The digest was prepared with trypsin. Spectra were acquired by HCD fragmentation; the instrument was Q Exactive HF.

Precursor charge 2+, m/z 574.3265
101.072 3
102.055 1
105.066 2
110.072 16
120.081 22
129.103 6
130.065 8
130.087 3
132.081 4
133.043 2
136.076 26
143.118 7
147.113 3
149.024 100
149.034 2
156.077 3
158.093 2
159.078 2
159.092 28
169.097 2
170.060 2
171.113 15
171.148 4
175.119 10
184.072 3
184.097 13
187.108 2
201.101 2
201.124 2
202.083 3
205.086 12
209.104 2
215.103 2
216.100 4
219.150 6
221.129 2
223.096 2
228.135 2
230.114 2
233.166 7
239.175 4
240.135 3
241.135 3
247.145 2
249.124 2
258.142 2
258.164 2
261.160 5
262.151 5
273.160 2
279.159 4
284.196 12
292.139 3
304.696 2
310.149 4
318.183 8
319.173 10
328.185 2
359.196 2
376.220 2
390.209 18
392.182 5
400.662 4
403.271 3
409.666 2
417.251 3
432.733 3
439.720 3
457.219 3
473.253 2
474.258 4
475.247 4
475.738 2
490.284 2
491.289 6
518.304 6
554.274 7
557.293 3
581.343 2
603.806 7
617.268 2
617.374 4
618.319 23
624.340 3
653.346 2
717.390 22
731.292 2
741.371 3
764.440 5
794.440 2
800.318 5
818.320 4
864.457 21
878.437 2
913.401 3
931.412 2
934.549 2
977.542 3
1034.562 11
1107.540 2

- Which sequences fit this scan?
  IGLFVK(+100.02)AGSR, probability 99%

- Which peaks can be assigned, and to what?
  618.319  y5
120.081  imm F
717.390  y6
864.457  y7
390.209  y4
171.113  b2
284.196  b3
1034.562  y9
319.173  y3
175.119  y1
318.183  int(GLF)
143.118  a2
262.151  y2
216.100  int(AGS)
417.251  int(GLFV)
977.542  y8
432.733  y7^2
158.093  y1-NH3
359.196  y6^2

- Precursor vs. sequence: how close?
  Theoretical m/z = 574.3271, thus error = -1.1 ppm.

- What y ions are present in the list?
  y1, y2, y3, y4, y5, y6, y7, y8 and y9.